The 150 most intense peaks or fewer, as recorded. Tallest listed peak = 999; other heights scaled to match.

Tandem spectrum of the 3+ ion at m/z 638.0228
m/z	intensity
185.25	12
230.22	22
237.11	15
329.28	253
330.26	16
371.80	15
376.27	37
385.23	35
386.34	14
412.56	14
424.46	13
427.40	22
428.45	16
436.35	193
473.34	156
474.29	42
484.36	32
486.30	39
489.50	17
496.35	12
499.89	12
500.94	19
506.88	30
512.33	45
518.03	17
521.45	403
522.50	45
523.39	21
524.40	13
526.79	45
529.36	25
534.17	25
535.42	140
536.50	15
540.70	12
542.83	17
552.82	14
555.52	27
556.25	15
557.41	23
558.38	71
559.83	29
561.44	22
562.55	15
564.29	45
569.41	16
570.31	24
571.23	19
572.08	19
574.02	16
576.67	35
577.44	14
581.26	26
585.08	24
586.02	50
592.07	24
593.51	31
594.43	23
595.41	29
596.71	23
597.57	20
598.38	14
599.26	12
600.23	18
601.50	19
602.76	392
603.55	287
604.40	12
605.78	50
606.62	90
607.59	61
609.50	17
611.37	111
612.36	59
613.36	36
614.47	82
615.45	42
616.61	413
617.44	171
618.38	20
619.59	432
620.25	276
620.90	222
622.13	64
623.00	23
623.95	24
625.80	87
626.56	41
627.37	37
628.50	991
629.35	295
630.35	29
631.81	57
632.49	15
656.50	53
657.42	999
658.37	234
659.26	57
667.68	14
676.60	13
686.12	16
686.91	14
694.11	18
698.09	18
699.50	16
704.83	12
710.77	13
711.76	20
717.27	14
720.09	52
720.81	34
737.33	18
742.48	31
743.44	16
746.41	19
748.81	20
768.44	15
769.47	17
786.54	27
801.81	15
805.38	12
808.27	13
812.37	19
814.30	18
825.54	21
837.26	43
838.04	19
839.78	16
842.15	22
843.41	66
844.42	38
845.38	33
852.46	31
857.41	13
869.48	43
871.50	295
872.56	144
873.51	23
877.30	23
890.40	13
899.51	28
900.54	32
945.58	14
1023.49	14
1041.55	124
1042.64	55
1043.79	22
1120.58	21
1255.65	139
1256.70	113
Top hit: K(+229.16)QQQEPTGEPSPK(+229.16) [strong]
Chemical formula: C77[13C]8H140N20[15N]2O27; Bonds covered: 9 of 12; Observed mass: 1911.047 Da; Order not shown by the fragments: K1-Q2, P6-T7, P10-S11
Fragment annotation:
ion	m/z
y4^2	329.28
y1	376.27
b5^2	436.35
y2	473.34
y2 isotope	474.29
b2	486.30
y8^2	521.45
b7^2	535.42
y9^2	586.02
b3	614.47
b3 isotope	615.45
b9-H2O^2	619.59
b9^2	628.50
y4	657.42
y4 isotope	658.37
b4	742.48
b4 isotope	743.44
y5	786.54
b5	871.50
b5 isotope	872.56
y8	1041.55
y8 isotope	1042.64
b9	1255.65
b9 isotope	1256.70

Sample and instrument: Taxonomy: Homo sapiens. For digestion, trypsin was used. Peptide fragmentation: CID. MS2 resolution: low (0.5 m/z tolerance).